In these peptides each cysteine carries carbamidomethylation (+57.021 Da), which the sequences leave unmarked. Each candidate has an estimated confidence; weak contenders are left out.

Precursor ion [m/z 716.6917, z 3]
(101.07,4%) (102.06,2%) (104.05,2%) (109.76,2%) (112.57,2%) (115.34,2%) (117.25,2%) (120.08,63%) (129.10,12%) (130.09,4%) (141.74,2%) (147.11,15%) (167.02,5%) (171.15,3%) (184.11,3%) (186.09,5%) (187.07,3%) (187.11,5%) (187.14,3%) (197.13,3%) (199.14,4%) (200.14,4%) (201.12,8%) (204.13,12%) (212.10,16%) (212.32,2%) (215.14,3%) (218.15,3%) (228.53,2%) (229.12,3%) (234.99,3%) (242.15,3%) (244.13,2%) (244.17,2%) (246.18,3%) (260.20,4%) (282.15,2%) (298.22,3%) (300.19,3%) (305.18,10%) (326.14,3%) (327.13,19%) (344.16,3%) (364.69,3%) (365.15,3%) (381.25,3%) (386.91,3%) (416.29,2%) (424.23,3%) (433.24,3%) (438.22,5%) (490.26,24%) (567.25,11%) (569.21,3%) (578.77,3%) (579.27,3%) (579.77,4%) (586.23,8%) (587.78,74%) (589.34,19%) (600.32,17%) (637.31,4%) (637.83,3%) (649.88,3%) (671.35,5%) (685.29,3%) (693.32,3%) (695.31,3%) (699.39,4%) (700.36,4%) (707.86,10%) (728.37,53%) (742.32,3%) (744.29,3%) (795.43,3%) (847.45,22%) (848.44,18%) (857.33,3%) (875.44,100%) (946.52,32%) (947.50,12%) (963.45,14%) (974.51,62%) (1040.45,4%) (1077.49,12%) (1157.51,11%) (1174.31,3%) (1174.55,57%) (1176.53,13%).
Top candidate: SRAAVDAGFVPNDMQVGQTGK, probability 99%
Chemical formula: C90H146N28O31S | Calculated mass: 2147.0430 Da | Precursor error: +4.8 ppm | Share of listed intensity explained: 82% | Cleavages seen: 14 of 20 | Residues the ladder does not order: S1-D6, M14-Q15
Interpreted peaks: 101.07 = Q immonium, 104.05 = M immonium, 120.08 = F immonium, 129.10 = y1-H2O, 130.09 = y1-NH3, 147.11 = y1, 184.11 = internal PN-CO, 186.09 = internal GQ, 187.07 = internal DA, 187.11 = y2-NH3, 197.13 = internal VP, 204.13 = y2, 212.10 = internal PN, 242.15 = internal AAV, 305.18 = y3, 327.13 = internal PND, 344.16 = internal GQTG, 364.69 = b8^2+, 433.24 = y4, 438.22 = b9^2+, 490.26 = y5, 578.77 = y11-H2O^2+, 579.27 = y11-NH3^2+, 579.77 = y11-NH3^2+ iso1, 586.23 = internal PNDMQ, 587.78 = y11^2+, 589.34 = y6, 600.32 = b6, 637.31 = y12^2+, 671.35 = b7, 685.29 = internal PNDMQV, 699.39 = y7-H2O, 700.36 = y7-NH3, 728.37 = b8, 847.45 = a9, 848.44 = y8, 875.44 = b9, 946.52 = a10, 963.45 = y9, 974.51 = b10, 1077.49 = y10, 1157.51 = y11-NH3, 1174.55 = y11

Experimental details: Species of origin: Homo sapiens. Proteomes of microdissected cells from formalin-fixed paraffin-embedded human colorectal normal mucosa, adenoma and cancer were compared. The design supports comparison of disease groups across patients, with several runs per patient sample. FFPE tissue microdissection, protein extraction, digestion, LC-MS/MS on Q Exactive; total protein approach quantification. Fragmentation method: HCD.